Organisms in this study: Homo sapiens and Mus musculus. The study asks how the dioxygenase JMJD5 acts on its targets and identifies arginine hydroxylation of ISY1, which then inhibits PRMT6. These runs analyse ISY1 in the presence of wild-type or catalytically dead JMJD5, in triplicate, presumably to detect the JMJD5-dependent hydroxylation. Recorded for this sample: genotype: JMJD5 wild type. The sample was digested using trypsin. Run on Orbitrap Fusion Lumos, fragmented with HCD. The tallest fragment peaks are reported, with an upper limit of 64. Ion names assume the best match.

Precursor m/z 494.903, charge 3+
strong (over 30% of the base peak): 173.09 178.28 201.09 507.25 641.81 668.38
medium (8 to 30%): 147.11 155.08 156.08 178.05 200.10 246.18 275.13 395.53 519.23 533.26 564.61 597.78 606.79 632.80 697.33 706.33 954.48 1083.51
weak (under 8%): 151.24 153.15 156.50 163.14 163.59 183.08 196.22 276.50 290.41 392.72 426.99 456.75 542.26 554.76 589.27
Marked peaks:
147.11  y1
246.18  y2
668.38  y5
954.48  y8
1083.51  y9
542.26  y9++
641.81  y11++
706.33  y12++
201.09  b2
533.26  y9-H2O++
597.78  y10-NH3++
632.80  y11-H2O++
697.33  y12-H2O++
183.08  b2-H2O
173.09  a2
200.10  internal-AQ
Potential peptides:
1) AEAQENGDHREVK | firm
Calculated mass: 1481.6859 Da; Intensity explained: 59%; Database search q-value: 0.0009; Protein match: Forkhead box protein K2 (FOXK2, Q01167); Residues: 513-525; Organism: Homo sapiens; Order not fixed by the main ion series: A3-Q4, N6-D8, H9-E11